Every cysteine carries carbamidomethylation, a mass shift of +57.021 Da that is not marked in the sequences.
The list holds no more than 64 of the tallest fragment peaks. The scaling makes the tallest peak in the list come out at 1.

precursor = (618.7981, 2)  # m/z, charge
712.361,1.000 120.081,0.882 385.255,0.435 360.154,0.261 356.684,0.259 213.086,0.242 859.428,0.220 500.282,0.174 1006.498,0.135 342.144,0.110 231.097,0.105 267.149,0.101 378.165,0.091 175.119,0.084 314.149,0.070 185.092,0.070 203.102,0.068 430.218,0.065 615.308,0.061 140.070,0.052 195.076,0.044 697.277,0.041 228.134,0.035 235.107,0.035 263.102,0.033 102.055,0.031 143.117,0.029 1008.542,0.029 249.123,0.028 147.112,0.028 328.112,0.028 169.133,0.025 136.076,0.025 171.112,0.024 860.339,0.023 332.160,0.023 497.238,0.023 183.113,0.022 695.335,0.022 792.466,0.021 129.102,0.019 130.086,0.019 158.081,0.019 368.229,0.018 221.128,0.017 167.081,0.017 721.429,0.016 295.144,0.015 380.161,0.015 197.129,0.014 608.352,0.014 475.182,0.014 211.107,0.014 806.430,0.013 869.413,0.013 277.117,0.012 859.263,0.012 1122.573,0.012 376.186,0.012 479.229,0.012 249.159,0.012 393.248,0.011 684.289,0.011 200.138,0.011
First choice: ETFFPDDPLR
How sure: 99%
Modifications: none
Calculated mass: 1235.5823 Da
Matched intensity: 81%
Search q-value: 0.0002
Source protein: STAS domain-containing protein (AXG93_3791s1000, A0A176WQT0)
Position in protein: 63-72
Residues the ladder does not order: E1-T2, P8-L9
Fragment matches:
mz,ion
175.119,y1
385.255,y3
500.282,y4
615.308,y5
712.361,y6
356.684,y6^2
859.428,y7
430.218,y7^2
1006.498,y8
231.097,b2
378.165,b3
368.229,y3-NH3
695.335,y6-NH3
213.086,b2-H2O
360.154,b3-H2O
102.055,a1
203.102,a2
221.128,internal TF-CO
249.123,internal TF
267.149,internal FF-CO
295.144,internal FF
328.112,internal PDD
475.182,internal FPDD
120.081,imm F

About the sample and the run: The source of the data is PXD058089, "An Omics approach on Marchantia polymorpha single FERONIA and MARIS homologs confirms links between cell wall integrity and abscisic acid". Origin (species): Marchantia polymorpha. Sample details: run type: fraction series; material: thallus with rhizoids; pooled conditions: Tak-1, Tak-2, Mpfer-1, Mpmri-1; extract: strong cation exchange fractionation; fraction: SCX fraction 6. Peptides were produced with trypsin as the protease. The fragmentation method was HCD, and the measurements were made on Q Exactive Plus.